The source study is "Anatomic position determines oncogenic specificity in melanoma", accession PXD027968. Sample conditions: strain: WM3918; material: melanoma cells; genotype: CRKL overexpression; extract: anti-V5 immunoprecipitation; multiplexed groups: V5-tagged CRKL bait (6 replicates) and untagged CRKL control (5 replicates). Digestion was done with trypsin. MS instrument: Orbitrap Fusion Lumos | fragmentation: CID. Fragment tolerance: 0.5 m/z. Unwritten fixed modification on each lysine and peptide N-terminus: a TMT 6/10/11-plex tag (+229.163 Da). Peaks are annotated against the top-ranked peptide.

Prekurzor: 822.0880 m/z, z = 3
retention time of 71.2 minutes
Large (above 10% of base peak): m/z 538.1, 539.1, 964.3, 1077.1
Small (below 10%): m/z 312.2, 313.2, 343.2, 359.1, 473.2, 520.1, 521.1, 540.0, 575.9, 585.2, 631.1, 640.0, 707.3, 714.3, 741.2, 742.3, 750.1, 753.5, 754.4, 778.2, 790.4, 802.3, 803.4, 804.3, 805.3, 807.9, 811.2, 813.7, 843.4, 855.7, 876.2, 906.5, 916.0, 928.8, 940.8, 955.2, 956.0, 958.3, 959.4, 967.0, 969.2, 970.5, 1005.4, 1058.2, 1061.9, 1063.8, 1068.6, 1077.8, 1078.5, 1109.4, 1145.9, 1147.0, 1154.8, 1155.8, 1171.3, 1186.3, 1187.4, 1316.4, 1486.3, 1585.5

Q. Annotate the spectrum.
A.
m/z 312.2: y_2 +HR
m/z 538.1: y_4 +PE
m/z 640.0: y_10++
m/z 754.4: y_12++ +LD
m/z 1061.9: y_17++
m/z 585.2: b_3 +LLE
m/z 958.3: b_6 +EED
m/z 1186.3: b_8 +LD
m/z 964.3: b_14++
m/z 1077.1: b_16++ +PE
m/z 1145.9: b_17++ +H
m/z 802.3: y_13-H2O++
m/z 539.1: y_4 13C
m/z 959.4: b_6 13C

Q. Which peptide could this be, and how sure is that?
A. LLEEEDLDELNIRDPEHR - 99%

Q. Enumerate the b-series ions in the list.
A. b3, b6, b8, b14, b16 and b17.

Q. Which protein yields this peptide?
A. SAM and SH3 domain-containing protein 1 (SASH1, O94885), residues 667 to 684.

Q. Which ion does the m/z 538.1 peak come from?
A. What appears at m/z 538.1 is y_4, namely the last 4 residues (PEHR), charge 1+.